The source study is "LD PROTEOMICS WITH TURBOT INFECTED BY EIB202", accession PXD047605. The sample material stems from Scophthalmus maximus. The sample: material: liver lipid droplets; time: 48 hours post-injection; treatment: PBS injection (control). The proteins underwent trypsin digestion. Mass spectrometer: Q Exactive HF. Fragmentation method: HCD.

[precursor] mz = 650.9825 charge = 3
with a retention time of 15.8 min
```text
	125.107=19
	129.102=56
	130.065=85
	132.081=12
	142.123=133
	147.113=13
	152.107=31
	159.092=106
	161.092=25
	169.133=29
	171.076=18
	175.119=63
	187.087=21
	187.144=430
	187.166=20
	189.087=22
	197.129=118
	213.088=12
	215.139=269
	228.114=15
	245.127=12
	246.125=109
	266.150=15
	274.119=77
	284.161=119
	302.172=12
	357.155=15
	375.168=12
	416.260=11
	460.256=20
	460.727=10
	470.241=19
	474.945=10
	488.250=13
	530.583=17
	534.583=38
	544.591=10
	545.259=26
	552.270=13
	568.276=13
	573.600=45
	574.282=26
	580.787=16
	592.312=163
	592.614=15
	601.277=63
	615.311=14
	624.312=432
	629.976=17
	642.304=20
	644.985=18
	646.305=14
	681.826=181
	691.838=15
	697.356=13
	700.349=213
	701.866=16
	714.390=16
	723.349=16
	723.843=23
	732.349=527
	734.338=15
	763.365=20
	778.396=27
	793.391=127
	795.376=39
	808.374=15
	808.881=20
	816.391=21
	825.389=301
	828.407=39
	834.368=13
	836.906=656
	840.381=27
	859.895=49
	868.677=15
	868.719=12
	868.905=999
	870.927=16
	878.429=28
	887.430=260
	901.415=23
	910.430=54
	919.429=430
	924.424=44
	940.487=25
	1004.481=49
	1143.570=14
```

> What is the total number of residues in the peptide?
It contains 16 residues.

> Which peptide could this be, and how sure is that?
#1 ITSWTDSRPEQSM[Oxidation]IQR (prob. 0.99)

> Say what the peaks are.
175.12 y(1), 416.26 y(3), 1004.48 y(8), 624.31 y(10)(2+), 681.83 y(11)(2+), 732.35 y(12)(2+), 825.39 y(13)(2+), 868.91 y(14)(2+), 919.43 y(15)(2+), 215.14 b(2), 302.17 b(3), 488.25 b(4), 714.39 y(6)-CH4SO, 940.49 y(8)-CH4SO, 592.31 y(10)-CH4SO(2+), 615.31 y(10)-H2O(2+), 700.35 y(12)-CH4SO(2+), 723.35 y(12)-H2O(2+), 723.84 y(12)-NH3(2+), 793.39 y(13)-CH4SO(2+), 816.39 y(13)-H2O(2+), 836.91 y(14)-CH4SO(2+), 859.90 y(14)-H2O(2+), 887.43 y(15)-CH4SO(2+), 910.43 y(15)-H2O(2+), 197.13 b(2)-H2O, 284.16 b(3)-H2O, 470.24 b(4)-H2O, 642.30 b(11)-H2O(2+), 187.14 a(2), 460.26 a(4), 644.99 parent-H2O(3+), 161.09 int(TS-CO), 171.08 int(TS-H2O), 189.09 int(TS), 246.13 int(SW-CO), 274.12 int(SW), 357.16 int(TSW-H2O), 375.17 int(TSW), 159.09 immonium W

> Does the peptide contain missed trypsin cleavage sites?
Zero.

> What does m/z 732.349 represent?
For m/z 732.349, the assignment is y(12)(2+): the last 12 residues (TDSRPEQSMIQR), charge 2+.

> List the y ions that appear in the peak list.
y1, y3, y8, y10, y11, y12, y13, y14 and y15.

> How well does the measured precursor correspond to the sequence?
-0.4 ppm, based on a calculated m/z of 650.9828.